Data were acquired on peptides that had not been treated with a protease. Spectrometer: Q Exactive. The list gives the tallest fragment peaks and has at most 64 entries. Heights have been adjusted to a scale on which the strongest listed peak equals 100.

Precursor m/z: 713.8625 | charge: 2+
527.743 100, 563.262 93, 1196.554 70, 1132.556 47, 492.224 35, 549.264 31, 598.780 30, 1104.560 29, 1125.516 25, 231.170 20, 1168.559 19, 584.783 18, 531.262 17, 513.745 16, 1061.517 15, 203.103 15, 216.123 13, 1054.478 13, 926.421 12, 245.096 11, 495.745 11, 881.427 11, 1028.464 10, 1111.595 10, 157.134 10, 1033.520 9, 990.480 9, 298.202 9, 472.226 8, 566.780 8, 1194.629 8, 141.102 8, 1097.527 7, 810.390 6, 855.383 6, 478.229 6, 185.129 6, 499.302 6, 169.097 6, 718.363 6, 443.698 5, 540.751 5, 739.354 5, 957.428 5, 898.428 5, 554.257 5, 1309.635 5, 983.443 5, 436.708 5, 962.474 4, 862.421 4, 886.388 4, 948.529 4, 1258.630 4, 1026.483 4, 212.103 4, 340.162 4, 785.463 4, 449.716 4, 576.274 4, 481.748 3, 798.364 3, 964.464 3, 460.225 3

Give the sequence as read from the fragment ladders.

Charge 2+ and m/z 713.8625 put the neutral mass of the precursor at 1425.710 Da.

With water plus a proton (19.018) as the starting point, the y ladder from the C-terminus reads:
y2 231.170: +212.152 = maybe L/I + V; order not shown
y(n) 785.463: +554.293 = an unresolved gap
y(n) 948.529: +163.066 = Y
y(n) 1111.595: +163.066 = Y
y(n) 1258.630: +147.035 = M(+15.99)
Beyond the last y ion, up to the whole peptide (MH+): 168.09 = maybe A + P; order not shown

The b series is read from the N-terminus and starts from a proton (1.007):
b2 169.097: +168.090 = maybe A + P; order not shown
b(n) 798.364: +629.267 = an unresolved gap
b(n) 855.383: +57.019 = G
b(n) 926.421: +71.038 = A
b(n) 1054.478: +128.057 = Q
b(n) 1125.516: +71.038 = A
b(n) 1196.554: +71.038 = A
b(n) 1309.635: +113.081 = L/I
Going from the last b ion to the whole peptide (MH+ minus water): 99.07 = V

From b 798.364, y 785.463 and the neutral mass: 156.10 = R

Putting the steps together: [gap 168.090]M[Oxidation]YYRGAQAALV. This is not a full sequence. Any L could be I.

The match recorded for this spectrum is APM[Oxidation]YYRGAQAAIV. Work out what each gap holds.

AP weighs 168.090, for the gap of 168.090.
Calculated mass 1425.707 Da; observed 1425.710 Da.

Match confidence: 99%
Fragment annotation: [(141.102, "a2"), (157.134, "AI-CO internal"), (169.097, "b2"), (185.129, "AI internal"), (231.170, "y2"), (245.096, "PM[Oxidation] internal"), (527.743, "b9²⁺"), (554.257, "b10-H2O²⁺"), (563.262, "b10²⁺"), (598.780, "b11²⁺"), (785.463, "y8"), (798.364, "b6"), (855.383, "b7"), (862.421, "b8-CH4SO"), (898.428, "a8"), (926.421, "b8"), (948.529, "y9"), (990.480, "b9-CH4SO"), (1026.483, "a9"), (1054.478, "b9"), (1061.517, "b10-CH4SO"), (1097.527, "a10"), (1111.595, "y10"), (1125.516, "b10"), (1132.556, "b11-CH4SO"), (1168.559, "a11"), (1194.629, "y11-CH4SO"), (1196.554, "b11"), (1258.630, "y11"), (1309.635, "b12")]